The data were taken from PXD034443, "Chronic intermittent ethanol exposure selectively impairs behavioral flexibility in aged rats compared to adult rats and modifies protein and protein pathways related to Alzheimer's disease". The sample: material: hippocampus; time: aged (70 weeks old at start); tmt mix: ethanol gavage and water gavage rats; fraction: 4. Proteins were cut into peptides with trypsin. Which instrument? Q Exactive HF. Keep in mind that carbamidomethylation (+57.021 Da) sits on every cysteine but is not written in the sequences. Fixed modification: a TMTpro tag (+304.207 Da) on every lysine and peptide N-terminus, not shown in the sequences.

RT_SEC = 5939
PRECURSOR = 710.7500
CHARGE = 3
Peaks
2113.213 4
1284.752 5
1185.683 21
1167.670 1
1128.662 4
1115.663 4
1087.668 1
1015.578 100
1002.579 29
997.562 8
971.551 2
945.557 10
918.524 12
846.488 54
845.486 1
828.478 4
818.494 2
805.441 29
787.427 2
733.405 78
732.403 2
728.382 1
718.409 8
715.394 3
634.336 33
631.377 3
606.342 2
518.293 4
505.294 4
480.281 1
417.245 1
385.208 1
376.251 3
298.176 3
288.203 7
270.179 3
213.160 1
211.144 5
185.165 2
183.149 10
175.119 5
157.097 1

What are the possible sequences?
AEEVLVGLPLSSITEIR
Confidence: 99%

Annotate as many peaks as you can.
int(VG) = 157.097; y1 = 175.119; int(LP-CO) = 183.149; int(VL-CO) = 185.165; int(LP) = 211.144; int(VL) = 213.160; int(LVG) = 270.179; y2 = 288.203; int(PLS) = 298.176; b1 = 376.251; int(PLSS) = 385.208; y3 = 417.245; b2 = 505.294; y4 = 518.293; a3 = 606.342; y5 = 631.377; b3 = 634.336; b4-H2O = 715.394; y6 = 718.409; b4 = 733.405; y7-H2O = 787.427; y7 = 805.441; a5 = 818.494; b5-H2O = 828.478; b5 = 846.488; y8 = 918.524; b6 = 945.557; y9-H2O = 997.562; b7 = 1002.579; y9 = 1015.578; a8 = 1087.668; b8 = 1115.663; y10 = 1128.662; y11-H2O = 1167.670; y11 = 1185.683; y12 = 1284.752

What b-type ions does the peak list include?
b1, b2, b3, b4, b5, b6, b7 and b8.

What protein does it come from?
Synaptosomal-associated protein 47 (Snap47, Q6P6S0), residues 41 to 57.

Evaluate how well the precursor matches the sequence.
Calculated m/z 710.7496 implies an error of +0.6 ppm.